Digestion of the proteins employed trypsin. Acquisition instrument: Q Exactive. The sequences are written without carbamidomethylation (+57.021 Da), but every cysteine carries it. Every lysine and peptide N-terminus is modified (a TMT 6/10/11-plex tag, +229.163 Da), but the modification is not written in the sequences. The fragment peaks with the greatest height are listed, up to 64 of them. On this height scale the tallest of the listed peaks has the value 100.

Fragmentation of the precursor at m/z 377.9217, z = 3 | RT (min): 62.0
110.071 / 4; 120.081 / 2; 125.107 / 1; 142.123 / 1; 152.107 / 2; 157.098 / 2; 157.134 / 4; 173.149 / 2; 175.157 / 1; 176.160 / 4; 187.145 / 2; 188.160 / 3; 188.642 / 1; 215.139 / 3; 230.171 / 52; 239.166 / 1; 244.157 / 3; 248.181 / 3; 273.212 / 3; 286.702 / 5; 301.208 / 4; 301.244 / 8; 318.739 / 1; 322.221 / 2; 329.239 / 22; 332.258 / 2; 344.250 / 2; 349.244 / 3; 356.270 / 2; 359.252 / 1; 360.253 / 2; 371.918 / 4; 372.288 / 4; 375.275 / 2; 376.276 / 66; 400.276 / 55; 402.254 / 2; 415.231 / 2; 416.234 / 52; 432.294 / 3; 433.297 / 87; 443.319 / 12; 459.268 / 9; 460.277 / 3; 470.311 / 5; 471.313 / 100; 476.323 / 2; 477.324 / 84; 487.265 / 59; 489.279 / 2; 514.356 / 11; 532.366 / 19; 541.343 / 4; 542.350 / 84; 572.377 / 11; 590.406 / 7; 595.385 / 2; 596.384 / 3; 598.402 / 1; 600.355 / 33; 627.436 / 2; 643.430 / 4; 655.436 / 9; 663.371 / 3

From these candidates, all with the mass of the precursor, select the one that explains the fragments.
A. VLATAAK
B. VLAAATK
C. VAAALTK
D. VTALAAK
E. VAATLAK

C: VAAALTK. Matching b and y ions: 3 for A, 6 for B, 10 for C, 3 for D and 5 for E.

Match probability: 0.95
Marked peaks: 376.28 is y1; 188.64 is y1++; 477.32 is y2; 239.17 is y2++; 590.41 is y3; 329.24 is b1; 400.28 is b2; 471.31 is b3; 542.35 is b4; 655.44 is b5; 359.25 is y1-NH3; 286.70 is y3-H2O++; 643.43 is y4-H2O; 322.22 is y4-H2O++; 301.24 is a1; 443.32 is a3; 514.36 is a4; 627.44 is a5; 371.92 is prec-H2O+++; 187.15 is int. LT-CO; 215.14 is int. LT; 230.17 is cleaved tag